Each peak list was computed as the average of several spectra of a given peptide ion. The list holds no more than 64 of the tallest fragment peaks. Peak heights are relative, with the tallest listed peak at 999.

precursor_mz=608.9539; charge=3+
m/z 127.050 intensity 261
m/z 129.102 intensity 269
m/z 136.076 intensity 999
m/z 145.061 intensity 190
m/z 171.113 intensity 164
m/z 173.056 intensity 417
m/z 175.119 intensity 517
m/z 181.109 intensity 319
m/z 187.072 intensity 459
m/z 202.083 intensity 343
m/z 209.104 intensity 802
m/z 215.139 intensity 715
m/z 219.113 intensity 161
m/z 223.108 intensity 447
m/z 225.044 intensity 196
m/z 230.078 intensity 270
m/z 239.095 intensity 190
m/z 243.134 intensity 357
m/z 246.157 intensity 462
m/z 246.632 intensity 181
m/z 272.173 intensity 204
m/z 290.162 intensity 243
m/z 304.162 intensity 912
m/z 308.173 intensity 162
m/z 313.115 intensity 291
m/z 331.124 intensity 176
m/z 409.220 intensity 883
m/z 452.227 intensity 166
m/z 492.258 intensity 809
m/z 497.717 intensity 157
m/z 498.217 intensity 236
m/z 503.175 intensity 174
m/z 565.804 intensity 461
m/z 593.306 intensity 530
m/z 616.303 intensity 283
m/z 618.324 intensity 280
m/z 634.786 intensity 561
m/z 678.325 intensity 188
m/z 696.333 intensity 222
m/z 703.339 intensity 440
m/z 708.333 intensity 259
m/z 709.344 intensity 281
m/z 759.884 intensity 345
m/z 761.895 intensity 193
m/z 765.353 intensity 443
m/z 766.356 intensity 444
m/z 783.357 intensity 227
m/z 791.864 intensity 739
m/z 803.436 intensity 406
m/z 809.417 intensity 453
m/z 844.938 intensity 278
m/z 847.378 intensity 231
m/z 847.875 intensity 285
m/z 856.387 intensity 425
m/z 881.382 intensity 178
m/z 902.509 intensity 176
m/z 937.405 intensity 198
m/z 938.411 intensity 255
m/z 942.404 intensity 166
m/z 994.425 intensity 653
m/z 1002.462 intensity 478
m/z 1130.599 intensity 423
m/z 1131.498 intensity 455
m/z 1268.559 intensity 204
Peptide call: IESNIHEGNQSSEQPR
Confidence: confident
Elemental formula: C73H117N25O30
Calculated mass: 1823.8398 Da
Explained intensity: 29%
Species: Escherichia coli
Fragment matches: 175.119 is y(1) | 272.173 is y(2) | 616.303 is y(5) | 703.339 is y(6) | 1002.462 is y(9) | 1131.498 is y(10) | 1268.559 is y(11) | 634.786 is y(11)²⁺ | 791.864 is y(14)²⁺ | 856.387 is y(15)²⁺ | 243.134 is b(2) | 783.357 is y(14)-NH3²⁺ | 847.378 is y(15)-H2O²⁺ | 847.875 is y(15)-NH3²⁺ | 215.139 is a(2) | 313.115 is internal ESN-H2O | 331.124 is internal ESN | 452.227 is internal SNIH

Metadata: The sample derives from Escherichia coli. The peptide ions were fragmented by HCD.